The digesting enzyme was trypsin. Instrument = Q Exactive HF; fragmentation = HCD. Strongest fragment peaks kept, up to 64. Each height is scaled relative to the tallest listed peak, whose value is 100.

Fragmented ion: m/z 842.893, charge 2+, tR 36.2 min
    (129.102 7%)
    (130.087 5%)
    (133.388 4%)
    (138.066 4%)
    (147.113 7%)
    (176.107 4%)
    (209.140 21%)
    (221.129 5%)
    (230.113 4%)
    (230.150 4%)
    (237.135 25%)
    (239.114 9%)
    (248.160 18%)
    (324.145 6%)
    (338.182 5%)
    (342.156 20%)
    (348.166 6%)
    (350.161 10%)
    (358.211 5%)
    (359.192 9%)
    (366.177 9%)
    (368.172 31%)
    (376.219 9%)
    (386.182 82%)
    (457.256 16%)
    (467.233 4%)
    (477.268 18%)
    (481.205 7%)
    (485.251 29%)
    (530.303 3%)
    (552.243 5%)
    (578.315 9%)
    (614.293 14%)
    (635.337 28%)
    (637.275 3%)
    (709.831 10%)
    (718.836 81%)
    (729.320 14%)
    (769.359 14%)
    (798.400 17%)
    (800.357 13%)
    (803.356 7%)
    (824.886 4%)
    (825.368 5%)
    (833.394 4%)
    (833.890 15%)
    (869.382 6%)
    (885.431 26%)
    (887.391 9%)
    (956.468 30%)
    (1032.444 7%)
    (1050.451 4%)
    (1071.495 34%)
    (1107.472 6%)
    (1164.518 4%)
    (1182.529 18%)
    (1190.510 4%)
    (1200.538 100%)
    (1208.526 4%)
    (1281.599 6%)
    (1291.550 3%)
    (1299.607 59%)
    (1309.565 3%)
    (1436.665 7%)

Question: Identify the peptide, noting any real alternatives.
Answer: FTHVEDASYGTTQTK (0.99)

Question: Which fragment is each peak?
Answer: {"129.102": "y1-H2O", "130.087": "y1-NH3", "147.113": "y1", "209.140": "internal-HV-CO", "221.129": "a2", "230.113": "internal-TQ", "230.150": "y2-H2O", "237.135": "internal-HV", "239.114": "internal-TH", "248.160": "y2", "338.182": "internal-THV", "348.166": "internal-HVE-H2O", "358.211": "y3-H2O", "359.192": "y3-NH3", "366.177": "internal-HVE", "368.172": "b3-H2O", "376.219": "y3", "386.182": "b3", "457.256": "a4", "477.268": "y4", "481.205": "internal-HVED", "485.251": "b4", "578.315": "y5", "614.293": "b5", "635.337": "y6", "709.831": "y13-H2O++", "718.836": "y13++", "729.320": "b6", "769.359": "y14++", "798.400": "y7", "800.357": "b7", "833.890": "p-H2O++", "869.382": "b8-H2O", "885.431": "y8", "887.391": "b8", "956.468": "y9", "1032.444": "b9-H2O", "1050.451": "b9", "1071.495": "y10", "1107.472": "b10", "1182.529": "y11-H2O", "1190.510": "b11-H2O", "1200.538": "y11", "1208.526": "b11", "1281.599": "y12-H2O", "1291.550": "b12-H2O", "1299.607": "y12", "1309.565": "b12", "1436.665": "y13"}

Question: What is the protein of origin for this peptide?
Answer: TonB-dependent siderophore receptor (PBR_0438, D8DUF8), residues 465 to 479.

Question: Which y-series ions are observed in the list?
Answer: y1, y2, y3, y4, y5, y6, y7, y8, y9, y10, y11, y12, y13 and y14.